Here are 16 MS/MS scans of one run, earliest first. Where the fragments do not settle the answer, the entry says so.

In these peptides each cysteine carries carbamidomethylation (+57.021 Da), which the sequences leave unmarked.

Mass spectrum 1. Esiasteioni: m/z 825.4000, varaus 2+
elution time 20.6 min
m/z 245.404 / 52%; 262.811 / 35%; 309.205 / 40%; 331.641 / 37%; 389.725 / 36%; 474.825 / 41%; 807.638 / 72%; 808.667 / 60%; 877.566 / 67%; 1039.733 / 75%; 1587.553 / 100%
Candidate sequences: not identified

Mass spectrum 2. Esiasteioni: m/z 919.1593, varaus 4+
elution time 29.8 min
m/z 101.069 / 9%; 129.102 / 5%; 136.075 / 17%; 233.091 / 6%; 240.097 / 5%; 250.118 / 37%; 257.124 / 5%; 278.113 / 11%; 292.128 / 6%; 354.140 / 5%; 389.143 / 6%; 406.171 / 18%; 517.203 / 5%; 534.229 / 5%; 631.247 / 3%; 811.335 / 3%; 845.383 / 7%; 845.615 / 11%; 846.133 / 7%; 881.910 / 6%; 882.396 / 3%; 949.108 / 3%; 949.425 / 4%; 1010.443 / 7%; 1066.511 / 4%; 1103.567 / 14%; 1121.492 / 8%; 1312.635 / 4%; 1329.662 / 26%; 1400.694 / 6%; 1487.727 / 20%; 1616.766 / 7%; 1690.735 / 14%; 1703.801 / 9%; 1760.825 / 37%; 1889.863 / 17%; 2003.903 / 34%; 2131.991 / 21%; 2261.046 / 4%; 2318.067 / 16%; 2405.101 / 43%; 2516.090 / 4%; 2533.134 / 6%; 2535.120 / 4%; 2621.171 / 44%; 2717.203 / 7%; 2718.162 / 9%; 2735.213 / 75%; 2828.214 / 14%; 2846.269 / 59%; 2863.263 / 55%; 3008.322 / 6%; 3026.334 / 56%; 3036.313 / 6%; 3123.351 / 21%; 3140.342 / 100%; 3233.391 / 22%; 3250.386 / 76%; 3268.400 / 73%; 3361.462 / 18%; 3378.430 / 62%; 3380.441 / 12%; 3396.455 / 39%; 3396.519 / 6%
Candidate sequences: no confident match

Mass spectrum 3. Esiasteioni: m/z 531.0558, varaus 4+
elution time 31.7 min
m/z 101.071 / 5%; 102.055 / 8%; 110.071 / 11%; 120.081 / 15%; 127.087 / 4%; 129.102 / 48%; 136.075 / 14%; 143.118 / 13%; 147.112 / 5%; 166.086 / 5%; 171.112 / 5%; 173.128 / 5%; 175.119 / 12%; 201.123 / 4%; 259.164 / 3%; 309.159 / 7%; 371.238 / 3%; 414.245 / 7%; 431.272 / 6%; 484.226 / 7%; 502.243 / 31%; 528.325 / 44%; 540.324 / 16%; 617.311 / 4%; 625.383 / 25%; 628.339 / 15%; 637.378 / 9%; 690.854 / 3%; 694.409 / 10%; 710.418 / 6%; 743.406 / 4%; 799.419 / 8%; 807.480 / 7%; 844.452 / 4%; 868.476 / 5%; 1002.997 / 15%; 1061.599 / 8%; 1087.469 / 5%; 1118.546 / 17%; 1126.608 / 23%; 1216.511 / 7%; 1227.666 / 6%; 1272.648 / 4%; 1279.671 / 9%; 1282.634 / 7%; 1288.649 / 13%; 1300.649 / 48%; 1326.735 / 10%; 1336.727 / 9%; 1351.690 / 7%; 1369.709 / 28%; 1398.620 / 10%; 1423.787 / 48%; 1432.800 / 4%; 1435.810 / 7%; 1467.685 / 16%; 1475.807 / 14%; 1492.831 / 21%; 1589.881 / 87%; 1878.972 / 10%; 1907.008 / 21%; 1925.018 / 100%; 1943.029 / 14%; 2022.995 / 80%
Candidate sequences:
- GISGKGPILATPGKTGPAATQAK [90%]
Ion assignments: 147.112 y1 | 743.406 y8 | 844.452 y9 | 1126.608 y12 | 1227.666 y13 | 171.112 b2 | 710.418 b8 | 1435.810 b16 | 129.102 y1-H2O | 201.123 y2-NH3 | 143.118 a2 | 101.071 imm Q

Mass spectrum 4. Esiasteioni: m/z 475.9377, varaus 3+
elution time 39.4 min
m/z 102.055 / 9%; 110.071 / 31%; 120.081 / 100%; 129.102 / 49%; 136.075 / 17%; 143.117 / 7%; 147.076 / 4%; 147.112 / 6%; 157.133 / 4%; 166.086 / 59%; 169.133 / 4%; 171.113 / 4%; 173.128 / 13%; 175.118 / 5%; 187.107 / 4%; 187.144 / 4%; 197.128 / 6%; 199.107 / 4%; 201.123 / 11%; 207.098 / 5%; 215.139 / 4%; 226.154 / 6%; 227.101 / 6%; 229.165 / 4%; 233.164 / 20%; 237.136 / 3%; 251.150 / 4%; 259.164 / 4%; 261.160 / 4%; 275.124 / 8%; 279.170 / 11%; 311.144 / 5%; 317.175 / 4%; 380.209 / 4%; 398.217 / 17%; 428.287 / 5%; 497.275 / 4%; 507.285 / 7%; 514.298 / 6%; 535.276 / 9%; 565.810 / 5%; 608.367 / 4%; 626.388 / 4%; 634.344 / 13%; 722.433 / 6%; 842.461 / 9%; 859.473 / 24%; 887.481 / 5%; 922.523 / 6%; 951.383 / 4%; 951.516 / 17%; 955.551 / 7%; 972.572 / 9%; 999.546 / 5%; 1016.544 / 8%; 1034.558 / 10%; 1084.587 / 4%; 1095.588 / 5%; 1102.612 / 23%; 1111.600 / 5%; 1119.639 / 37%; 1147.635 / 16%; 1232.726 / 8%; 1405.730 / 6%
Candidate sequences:
- FIHHVKTNGILF [98%]
Ion assignments: 166.086 y1 | 279.170 y2 | 261.160 b2 | 398.217 b3 | 535.276 b4 | 634.344 b5 | 1034.558 b9 | 1147.635 b10 | 380.209 b3-H2O | 1016.544 b9-H2O | 565.810 b10-NH3^2+ | 233.164 a2 | 507.285 a4 | 1119.639 a10 | 143.117 internal GI-CO | 171.113 internal GI | 237.136 internal HV | 251.150 internal IH | 275.124 internal HH | 110.071 imm H | 120.081 imm F

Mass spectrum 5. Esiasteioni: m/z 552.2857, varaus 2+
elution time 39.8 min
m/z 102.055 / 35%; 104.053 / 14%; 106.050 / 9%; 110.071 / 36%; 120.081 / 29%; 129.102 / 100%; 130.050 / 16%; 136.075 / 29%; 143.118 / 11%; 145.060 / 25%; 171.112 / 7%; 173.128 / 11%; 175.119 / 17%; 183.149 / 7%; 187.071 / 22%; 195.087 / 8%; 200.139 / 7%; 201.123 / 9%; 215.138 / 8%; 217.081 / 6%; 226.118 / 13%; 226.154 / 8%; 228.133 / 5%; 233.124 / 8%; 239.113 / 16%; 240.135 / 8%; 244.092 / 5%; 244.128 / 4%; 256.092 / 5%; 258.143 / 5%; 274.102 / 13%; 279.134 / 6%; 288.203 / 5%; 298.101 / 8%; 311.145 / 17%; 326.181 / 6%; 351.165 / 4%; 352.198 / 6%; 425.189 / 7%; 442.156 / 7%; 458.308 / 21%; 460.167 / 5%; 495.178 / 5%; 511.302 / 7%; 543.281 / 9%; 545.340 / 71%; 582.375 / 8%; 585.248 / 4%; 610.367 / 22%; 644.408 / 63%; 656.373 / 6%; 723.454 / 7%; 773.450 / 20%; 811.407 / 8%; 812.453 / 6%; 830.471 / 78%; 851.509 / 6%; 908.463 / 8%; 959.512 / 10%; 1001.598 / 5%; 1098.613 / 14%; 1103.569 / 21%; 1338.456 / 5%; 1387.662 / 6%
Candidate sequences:
- SGEGEVSGLLR [99%]
Ion assignments: 175.119 y1 | 288.203 y2 | 458.308 y4 | 545.340 y5 | 644.408 y6 | 773.450 y7 | 830.471 y8 | 959.512 y9 | 145.060 b2 | 274.102 b3 | 460.167 b5 | 812.453 y8-H2O | 256.092 b3-H2O | 442.156 b5-H2O | 543.281 parent-H2O^2+ | 1103.569 parent | 226.118 internal VSG-H2O | 240.135 internal SGL-H2O | 244.092 internal GEG | 244.128 internal VSG | 258.143 internal SGL | 102.055 imm E

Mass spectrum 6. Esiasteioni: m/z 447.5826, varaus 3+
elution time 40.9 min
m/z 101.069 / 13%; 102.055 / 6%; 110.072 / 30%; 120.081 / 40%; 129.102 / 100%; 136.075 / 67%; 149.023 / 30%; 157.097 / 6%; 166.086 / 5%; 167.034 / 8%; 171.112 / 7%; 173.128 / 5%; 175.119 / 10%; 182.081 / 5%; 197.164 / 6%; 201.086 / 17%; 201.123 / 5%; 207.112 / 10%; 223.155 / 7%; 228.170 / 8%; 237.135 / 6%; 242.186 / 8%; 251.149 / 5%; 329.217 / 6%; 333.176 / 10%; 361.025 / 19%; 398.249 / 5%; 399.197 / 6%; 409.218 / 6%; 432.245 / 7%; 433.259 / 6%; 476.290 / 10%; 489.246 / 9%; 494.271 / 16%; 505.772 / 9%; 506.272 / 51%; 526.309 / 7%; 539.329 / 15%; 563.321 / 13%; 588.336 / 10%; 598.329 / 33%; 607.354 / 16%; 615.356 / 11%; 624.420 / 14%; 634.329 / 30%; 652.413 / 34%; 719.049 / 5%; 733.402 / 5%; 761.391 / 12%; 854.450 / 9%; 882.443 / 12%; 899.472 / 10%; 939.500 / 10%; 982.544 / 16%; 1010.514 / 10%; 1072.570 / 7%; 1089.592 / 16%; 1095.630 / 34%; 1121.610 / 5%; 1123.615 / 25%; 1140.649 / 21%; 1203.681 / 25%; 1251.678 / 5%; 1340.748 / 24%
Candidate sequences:
- KLSFSYGRALQA [99%]
Ion assignments: 615.356 y6 | 242.186 b2 | 329.217 b3 | 563.321 b5 | 939.500 b8 | 505.772 b9^2+ | 1123.615 b10 | 1251.678 b11 | 201.086 y2-NH3 | 598.329 y6-NH3 | 761.391 y7-NH3 | 1095.630 a10 | 398.249 internal GRAL | 120.081 imm F | 136.075 imm Y

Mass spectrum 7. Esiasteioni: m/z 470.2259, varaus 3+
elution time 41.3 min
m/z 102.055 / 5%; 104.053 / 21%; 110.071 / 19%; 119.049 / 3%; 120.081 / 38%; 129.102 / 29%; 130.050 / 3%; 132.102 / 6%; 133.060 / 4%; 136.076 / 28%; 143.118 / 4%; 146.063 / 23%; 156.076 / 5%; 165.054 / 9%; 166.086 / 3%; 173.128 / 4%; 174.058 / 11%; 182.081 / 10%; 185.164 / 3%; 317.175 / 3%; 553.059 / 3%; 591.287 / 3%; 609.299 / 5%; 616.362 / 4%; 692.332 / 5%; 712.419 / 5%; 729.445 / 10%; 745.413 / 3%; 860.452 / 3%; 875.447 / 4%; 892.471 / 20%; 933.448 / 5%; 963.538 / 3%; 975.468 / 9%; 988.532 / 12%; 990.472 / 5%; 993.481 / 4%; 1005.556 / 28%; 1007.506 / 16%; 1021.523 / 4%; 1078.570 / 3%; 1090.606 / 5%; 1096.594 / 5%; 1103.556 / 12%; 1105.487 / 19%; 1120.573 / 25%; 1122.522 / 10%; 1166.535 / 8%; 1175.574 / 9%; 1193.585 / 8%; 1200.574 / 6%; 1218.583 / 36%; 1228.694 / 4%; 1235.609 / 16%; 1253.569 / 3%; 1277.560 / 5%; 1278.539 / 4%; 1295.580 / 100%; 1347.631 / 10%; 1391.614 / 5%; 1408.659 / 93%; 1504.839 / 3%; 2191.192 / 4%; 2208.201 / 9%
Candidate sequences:
- [+42.0106]-MDDFERRREL [95%]
Ion assignments: 132.102 y1 | 729.445 y5 | 1005.556 y7 | 1120.573 y8 | 1235.609 y9 | 174.058 b1 | 1277.560 b9 | 712.419 y5-NH3 | 988.532 y7-NH3 | 1103.556 y8-NH3 | 1218.583 y9-NH3 | 609.299 y9-H2O^2+ | 146.063 a1 | 1408.659 parent | 102.055 imm E | 104.053 imm M | 120.081 imm F

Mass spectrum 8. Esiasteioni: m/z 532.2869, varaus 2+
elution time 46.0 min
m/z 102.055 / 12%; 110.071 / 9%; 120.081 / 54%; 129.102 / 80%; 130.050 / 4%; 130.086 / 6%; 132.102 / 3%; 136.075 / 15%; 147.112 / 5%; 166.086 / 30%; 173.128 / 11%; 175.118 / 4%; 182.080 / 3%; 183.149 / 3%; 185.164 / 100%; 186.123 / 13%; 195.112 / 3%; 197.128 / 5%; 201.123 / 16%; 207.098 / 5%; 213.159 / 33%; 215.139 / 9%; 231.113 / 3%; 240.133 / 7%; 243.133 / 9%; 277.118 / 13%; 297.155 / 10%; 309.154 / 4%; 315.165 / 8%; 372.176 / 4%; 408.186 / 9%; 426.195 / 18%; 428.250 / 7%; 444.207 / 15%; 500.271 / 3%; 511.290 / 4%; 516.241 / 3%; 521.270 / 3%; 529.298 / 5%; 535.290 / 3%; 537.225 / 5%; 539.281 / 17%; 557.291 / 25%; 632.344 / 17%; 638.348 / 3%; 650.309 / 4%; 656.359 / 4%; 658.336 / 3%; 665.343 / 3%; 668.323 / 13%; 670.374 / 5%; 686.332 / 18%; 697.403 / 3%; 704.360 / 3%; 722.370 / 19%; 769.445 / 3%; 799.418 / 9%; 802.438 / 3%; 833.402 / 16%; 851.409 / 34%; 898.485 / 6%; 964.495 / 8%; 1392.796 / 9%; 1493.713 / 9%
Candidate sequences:
- VLEGKELEF [99%]
Ion assignments: 166.086 y1 | 665.343 y5 | 722.370 y6 | 851.409 y7 | 964.495 y8 | 213.159 b2 | 656.359 b6 | 769.445 b7 | 898.485 b8 | 277.118 y2-H2O | 704.360 y6-H2O | 833.402 y7-H2O | 638.348 b6-H2O | 185.164 a2 | 186.123 internal GK | 215.139 internal LE-CO | 243.133 internal LE | 297.155 internal EGK-H2O | 315.165 internal EGK | 372.176 internal ELE | 428.250 internal LEGK | 444.207 internal EGKE | 500.271 internal KELE | 102.055 imm E | 120.081 imm F

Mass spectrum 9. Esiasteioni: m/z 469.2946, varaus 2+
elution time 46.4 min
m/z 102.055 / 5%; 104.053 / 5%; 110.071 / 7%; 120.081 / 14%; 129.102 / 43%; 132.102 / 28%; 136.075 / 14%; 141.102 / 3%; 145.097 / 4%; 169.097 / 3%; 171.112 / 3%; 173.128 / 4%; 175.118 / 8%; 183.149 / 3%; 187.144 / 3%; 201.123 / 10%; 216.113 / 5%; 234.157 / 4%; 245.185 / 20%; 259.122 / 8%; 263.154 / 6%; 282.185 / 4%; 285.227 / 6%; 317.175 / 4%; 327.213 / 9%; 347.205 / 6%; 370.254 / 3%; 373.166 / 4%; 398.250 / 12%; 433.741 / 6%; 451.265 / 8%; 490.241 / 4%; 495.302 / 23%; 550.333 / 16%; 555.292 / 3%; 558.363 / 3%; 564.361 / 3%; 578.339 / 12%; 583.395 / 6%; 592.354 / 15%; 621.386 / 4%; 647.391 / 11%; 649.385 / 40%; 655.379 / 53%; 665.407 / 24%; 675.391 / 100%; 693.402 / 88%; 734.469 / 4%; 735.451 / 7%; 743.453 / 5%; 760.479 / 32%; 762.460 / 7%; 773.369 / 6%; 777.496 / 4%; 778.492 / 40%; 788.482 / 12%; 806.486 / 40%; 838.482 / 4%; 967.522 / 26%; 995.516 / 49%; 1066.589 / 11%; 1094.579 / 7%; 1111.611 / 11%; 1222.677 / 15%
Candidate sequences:
- GLRAPPTLL [98%]
Ion assignments: 132.102 y1 | 245.185 y2 | 171.112 b2 | 327.213 b3 | 398.250 b4 | 495.302 b5 | 592.354 b6 | 693.402 b7 | 347.205 b7^2+ | 806.486 b8 | 675.391 b7-H2O | 788.482 b8-H2O | 370.254 a4 | 564.361 a6 | 665.407 a7 | 778.492 a8

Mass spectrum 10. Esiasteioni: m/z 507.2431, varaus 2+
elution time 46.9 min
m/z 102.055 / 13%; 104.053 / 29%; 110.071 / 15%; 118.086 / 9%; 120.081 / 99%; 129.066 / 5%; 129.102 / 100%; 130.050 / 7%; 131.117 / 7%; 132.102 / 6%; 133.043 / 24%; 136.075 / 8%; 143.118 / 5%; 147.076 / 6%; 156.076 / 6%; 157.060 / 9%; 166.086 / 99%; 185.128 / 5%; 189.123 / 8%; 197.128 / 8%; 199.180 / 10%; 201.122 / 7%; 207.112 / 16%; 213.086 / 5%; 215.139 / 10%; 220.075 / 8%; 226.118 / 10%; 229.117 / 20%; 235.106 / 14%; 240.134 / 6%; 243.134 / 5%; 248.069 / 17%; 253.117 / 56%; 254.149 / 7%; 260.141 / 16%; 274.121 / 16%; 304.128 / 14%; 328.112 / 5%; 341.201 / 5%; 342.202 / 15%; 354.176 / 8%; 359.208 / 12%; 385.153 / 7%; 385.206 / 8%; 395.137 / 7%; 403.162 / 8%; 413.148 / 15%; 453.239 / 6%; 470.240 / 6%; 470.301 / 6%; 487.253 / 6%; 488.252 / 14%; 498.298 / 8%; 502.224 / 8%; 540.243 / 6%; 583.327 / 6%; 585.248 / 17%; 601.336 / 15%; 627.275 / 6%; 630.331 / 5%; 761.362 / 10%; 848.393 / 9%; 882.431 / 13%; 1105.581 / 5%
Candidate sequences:
- MKVELCSF [98%]
Ion assignments: 166.086 y1 | 253.117 y2 | 413.148 y3 | 882.431 y7 | 260.141 b2 | 359.208 b3 | 488.252 b4 | 601.336 b5 | 761.362 b6 | 848.393 b7 | 235.106 y2-H2O | 395.137 y3-H2O | 341.201 b3-H2O | 470.240 b4-H2O | 583.327 b5-H2O | 201.122 internal VE-CO | 215.139 internal EL-CO | 220.075 internal CS-CO | 229.117 internal VE | 243.134 internal EL | 248.069 internal CS | 274.121 internal LC | 342.202 internal VEL | 385.153 internal ELC-H2O | 403.162 internal ELC | 102.055 imm E | 104.053 imm M | 120.081 imm F | 133.043 imm C(cam)

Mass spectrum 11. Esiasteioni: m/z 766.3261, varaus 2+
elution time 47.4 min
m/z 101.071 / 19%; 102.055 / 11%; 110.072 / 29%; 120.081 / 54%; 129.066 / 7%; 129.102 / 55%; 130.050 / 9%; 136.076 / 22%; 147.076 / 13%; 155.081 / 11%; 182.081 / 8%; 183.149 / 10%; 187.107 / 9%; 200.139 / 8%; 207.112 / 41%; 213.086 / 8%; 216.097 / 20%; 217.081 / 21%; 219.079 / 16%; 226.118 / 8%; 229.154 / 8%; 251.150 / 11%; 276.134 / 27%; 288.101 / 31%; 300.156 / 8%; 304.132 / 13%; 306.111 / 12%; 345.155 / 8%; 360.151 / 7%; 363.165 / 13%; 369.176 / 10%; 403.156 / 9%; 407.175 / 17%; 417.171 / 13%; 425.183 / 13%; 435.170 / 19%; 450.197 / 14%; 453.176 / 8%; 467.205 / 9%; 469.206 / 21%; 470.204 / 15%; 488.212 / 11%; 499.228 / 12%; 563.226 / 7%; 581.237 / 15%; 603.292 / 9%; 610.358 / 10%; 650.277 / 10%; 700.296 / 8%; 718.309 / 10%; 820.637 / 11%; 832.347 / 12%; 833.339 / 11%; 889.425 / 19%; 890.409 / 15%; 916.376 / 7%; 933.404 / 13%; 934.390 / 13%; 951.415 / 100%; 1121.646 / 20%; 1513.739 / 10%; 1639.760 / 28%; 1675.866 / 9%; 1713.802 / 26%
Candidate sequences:
- MSSFQPGFGSAGGSNT [90%]
Ion assignments: 650.277 y8 | 951.415 y11 | 219.079 b2 | 306.111 b3 | 453.176 b4 | 581.237 b5 | 102.055 y1-H2O | 216.097 y2-H2O | 217.081 y2-NH3 | 360.151 y4-H2O | 417.171 y5-H2O | 488.212 y6-H2O | 933.404 y11-H2O | 934.390 y11-NH3 | 288.101 b3-H2O | 435.170 b4-H2O | 563.226 b5-H2O | 425.183 a4 | 345.155 internal SFQ-H2O | 363.165 internal SFQ | 450.197 internal SSFQ | 101.071 imm Q | 120.081 imm F

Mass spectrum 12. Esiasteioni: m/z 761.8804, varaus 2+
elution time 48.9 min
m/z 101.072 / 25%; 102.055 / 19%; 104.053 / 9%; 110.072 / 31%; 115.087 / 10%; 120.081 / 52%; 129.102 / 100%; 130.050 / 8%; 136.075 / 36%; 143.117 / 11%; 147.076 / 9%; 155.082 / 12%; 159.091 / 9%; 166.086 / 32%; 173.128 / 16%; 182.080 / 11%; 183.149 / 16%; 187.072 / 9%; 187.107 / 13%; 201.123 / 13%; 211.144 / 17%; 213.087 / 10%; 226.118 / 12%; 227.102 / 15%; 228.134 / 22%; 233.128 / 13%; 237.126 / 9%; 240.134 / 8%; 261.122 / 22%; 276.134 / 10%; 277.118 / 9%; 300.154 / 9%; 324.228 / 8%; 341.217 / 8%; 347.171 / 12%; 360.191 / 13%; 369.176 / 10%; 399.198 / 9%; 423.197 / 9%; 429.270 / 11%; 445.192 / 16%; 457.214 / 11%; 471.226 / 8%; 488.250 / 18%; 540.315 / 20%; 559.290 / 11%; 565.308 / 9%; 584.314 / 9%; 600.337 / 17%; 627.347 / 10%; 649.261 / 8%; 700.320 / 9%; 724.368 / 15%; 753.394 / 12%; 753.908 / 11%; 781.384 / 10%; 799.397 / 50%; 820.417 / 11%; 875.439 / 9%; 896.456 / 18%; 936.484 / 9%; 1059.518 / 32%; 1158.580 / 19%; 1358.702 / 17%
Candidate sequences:
- GDSPSKGAVPYVQAF [99%]
Ion assignments: 166.086 y1 | 237.126 y2 | 724.368 y6 | 700.320 b8 | 799.397 b9 | 896.456 b10 | 1059.518 b11 | 1158.580 b12 | 347.171 y3-H2O | 781.384 b9-H2O | 228.134 internal GAV | 360.191 internal VPY | 488.250 internal PYVQ | 540.315 internal PSKGAV | 559.290 internal PYVQA | 101.072 imm Q | 120.081 imm F | 136.075 imm Y

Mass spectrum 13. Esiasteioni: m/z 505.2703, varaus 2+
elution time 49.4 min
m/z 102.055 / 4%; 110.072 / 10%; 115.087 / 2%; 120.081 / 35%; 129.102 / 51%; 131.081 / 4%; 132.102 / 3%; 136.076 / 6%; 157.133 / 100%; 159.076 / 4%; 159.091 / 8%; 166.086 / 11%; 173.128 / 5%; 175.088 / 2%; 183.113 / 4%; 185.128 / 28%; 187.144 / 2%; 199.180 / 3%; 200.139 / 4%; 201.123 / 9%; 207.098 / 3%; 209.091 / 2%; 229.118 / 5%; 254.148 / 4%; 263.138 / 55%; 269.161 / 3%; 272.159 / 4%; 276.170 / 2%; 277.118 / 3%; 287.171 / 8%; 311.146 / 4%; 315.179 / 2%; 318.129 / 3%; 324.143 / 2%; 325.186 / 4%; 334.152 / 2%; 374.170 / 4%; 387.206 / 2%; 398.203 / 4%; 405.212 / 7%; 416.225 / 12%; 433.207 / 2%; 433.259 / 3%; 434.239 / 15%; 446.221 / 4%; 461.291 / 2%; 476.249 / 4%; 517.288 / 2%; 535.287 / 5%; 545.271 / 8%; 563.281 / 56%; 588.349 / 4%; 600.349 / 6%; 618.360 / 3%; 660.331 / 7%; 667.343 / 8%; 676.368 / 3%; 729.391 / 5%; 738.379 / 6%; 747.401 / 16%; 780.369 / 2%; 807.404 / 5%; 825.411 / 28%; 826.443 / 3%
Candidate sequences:
- ALSAKFEPF [98%]
Ion assignments: 166.086 y1 | 263.138 y2 | 667.343 y5 | 738.379 y6 | 825.411 y7 | 185.128 b2 | 272.159 b3 | 618.360 b6 | 747.401 b7 | 374.170 y3-H2O | 807.404 y7-H2O | 254.148 b3-H2O | 325.186 b4-H2O | 600.349 b6-H2O | 729.391 b7-H2O | 826.443 b8-H2O | 157.133 a2 | 131.081 internal SA-CO | 159.076 internal SA | 173.128 internal LS-CO | 183.113 internal LS-H2O | 200.139 internal AK | 201.123 internal LS | 269.161 internal SAK-H2O | 276.170 internal KF | 277.118 internal FE | 287.171 internal SAK | 405.212 internal KFE | 434.239 internal SAKF | 476.249 internal AKFE | 102.055 imm E | 120.081 imm F

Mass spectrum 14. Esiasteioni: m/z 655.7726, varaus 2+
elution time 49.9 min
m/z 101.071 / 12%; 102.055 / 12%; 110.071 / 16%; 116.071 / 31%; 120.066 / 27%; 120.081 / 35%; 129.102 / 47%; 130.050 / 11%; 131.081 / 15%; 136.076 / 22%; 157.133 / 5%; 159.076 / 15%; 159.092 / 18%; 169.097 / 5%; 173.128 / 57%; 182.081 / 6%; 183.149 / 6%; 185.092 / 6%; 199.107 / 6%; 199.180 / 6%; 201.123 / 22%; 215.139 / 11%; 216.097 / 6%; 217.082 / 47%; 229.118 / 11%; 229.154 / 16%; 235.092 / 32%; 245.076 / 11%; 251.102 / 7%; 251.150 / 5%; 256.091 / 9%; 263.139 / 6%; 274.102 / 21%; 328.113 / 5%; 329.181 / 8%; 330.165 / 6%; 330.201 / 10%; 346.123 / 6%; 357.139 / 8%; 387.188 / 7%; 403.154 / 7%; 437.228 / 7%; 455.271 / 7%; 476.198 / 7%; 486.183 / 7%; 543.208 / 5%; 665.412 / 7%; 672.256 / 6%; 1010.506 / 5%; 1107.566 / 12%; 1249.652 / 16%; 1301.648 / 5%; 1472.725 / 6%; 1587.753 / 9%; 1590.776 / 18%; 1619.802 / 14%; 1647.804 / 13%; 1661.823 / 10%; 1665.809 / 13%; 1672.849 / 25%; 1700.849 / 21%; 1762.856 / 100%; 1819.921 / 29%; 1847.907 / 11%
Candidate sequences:
- SADETWDSAIDT [90%]
Ion assignments: 120.066 y1 | 235.092 y2 | 159.076 b2 | 274.102 b3 | 403.154 b4 | 102.055 y1-H2O | 217.082 y2-H2O | 330.165 y3-H2O | 256.091 b3-H2O | 486.183 b5-H2O | 672.256 b6-H2O | 131.081 a2 | 328.113 internal DET-H2O | 346.123 internal DET | 387.188 internal DSAI | 159.092 imm W

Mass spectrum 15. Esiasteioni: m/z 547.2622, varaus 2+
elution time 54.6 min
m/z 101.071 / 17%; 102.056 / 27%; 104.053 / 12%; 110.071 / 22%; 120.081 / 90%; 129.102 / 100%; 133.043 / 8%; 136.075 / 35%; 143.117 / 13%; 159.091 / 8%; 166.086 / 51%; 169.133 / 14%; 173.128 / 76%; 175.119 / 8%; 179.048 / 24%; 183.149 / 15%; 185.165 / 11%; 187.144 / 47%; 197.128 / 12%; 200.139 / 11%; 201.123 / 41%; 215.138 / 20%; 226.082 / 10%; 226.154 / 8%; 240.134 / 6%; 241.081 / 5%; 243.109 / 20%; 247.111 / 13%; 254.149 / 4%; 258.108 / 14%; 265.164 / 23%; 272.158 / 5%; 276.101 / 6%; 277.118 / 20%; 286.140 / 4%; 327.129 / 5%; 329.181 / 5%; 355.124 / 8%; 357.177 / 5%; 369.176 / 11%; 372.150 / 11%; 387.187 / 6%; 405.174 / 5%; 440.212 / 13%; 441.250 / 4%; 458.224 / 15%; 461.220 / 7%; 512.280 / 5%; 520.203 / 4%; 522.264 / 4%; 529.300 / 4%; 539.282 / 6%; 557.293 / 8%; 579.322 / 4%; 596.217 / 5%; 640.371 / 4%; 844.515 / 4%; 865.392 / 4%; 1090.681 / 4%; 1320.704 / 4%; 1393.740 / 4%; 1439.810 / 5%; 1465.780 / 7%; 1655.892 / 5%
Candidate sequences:
- SLADAVNQEF [98%]
Ion assignments: 166.086 y1 | 201.123 b2 | 272.158 b3 | 387.187 b4 | 458.224 b5 | 557.293 b6 | 277.118 y2-H2O | 405.174 y3-H2O | 520.203 y4-NH3 | 254.149 b3-H2O | 369.176 b4-H2O | 440.212 b5-H2O | 539.282 b6-H2O | 173.128 a2 | 529.300 a6 | 258.108 internal ADA | 286.140 internal DAV | 357.177 internal ADAV | 372.150 internal NQE | 101.071 imm Q | 102.056 imm E | 120.081 imm F

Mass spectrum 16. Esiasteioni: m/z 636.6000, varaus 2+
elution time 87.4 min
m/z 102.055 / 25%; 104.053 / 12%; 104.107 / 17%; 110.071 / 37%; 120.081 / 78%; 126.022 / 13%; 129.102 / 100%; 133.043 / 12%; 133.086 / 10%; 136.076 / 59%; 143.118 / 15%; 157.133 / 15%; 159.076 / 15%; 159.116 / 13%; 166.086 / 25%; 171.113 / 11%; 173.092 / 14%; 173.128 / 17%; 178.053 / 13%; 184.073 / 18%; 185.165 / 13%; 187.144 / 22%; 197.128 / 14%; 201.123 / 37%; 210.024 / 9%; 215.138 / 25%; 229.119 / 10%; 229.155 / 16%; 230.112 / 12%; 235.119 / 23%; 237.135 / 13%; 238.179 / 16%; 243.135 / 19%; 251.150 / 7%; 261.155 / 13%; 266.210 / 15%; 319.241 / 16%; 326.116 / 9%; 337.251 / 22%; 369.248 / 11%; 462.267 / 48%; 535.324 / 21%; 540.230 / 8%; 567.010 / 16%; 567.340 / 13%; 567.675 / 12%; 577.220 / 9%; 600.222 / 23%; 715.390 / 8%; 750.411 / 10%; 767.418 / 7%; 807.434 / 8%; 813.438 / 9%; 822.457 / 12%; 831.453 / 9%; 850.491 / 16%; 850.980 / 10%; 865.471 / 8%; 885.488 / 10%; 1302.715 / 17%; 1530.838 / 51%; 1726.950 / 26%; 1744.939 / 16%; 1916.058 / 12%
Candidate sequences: not identified

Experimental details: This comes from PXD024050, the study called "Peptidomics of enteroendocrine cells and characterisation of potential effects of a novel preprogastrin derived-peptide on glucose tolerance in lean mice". The material is from Mus musculus. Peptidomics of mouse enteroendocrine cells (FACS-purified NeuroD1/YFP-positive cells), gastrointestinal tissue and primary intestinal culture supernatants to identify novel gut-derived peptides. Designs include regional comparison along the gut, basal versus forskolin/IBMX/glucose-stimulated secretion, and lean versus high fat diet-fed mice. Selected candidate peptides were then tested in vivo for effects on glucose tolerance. The peptides under study were measured in the absence of a protease digestion step. Measured on Q Exactive.